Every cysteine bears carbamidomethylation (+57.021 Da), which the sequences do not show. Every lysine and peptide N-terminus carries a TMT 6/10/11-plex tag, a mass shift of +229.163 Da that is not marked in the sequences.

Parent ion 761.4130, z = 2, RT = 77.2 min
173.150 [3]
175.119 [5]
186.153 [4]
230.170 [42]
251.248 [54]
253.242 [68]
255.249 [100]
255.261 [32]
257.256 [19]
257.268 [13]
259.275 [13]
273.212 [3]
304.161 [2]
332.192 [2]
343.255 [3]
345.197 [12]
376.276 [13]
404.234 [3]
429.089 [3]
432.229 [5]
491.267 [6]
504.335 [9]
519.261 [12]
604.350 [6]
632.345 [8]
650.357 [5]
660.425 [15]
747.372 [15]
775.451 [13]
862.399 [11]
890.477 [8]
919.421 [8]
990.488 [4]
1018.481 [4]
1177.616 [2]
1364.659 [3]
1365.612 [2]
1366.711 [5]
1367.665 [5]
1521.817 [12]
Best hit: DSSLN[+0.9840]DGVQK
Confidence in the match: 0.99
Formula: C58[13C]8H110N14[15N]2O24
Theoretical neutral mass: 1520.8088 Da
Bonds covered: 9 of 9
Precursor neutral mass: 1520.811 Da
Labelled peaks: 230.170 is cleaved tag, 345.197 is b1, 376.276 is y1, 404.234 is a2, 432.229 is b2, 491.267 is a3, 504.335 is y2, 519.261 is b3, 604.350 is a4, 632.345 is b4, 660.425 is y4, 747.372 is b5, 775.451 is y5, 862.399 is b6, 890.477 is y6, 919.421 is b7, 990.488 is a8, 1018.481 is b8, 1177.616 is y9, 1521.817 is precursor

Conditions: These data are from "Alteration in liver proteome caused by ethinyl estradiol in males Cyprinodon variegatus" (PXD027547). Taxonomy: Cyprinodon variegatus. Sample conditions: run type: fraction series; material: liver; sex: male; TMT mix: 5 ethinyl estradiol 100 ng/L pools and 5 solvent control (DMSO) pools; time: 7 days exposure. Protease used: trypsin. Recorded on LTQ Orbitrap Elite.